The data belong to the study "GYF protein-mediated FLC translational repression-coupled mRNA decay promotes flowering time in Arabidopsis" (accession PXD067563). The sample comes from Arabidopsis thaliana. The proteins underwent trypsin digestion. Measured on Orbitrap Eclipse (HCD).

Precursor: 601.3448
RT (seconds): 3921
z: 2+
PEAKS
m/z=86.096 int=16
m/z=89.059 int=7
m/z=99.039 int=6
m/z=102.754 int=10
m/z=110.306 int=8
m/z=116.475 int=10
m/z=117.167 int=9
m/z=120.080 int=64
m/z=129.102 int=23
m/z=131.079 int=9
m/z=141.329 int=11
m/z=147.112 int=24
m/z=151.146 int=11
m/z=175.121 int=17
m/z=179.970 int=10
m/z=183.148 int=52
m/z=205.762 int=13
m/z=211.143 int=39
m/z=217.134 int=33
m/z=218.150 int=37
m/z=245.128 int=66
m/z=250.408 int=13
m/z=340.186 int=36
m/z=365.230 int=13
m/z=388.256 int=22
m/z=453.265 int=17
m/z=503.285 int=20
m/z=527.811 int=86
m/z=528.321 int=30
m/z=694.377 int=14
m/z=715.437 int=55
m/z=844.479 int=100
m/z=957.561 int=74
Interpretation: FPLEIVDAVAK
Confidence in the match: 99%
Molecular formula: C57H92N12O16 | Mass error: -0.3 ppm | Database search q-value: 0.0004 | Taxon: Arabidopsis thaliana | Neutral mass: 1200.675 Da | Order not fixed by the main ion series: I5-V6, A8-V9
Fragment matches: 147.112 [y1], 218.150 [y2], 388.256 [y4], 503.285 [y5], 715.437 [y7], 844.479 [y8], 957.561 [y9], 527.811 [y10^2], 245.128 [b2], 129.102 [y1-H2O], 217.134 [a2], 183.148 [int PL-CO], 211.143 [int PL], 340.186 [int PLE], 86.096 [imm(L/I)], 120.080 [imm(F)]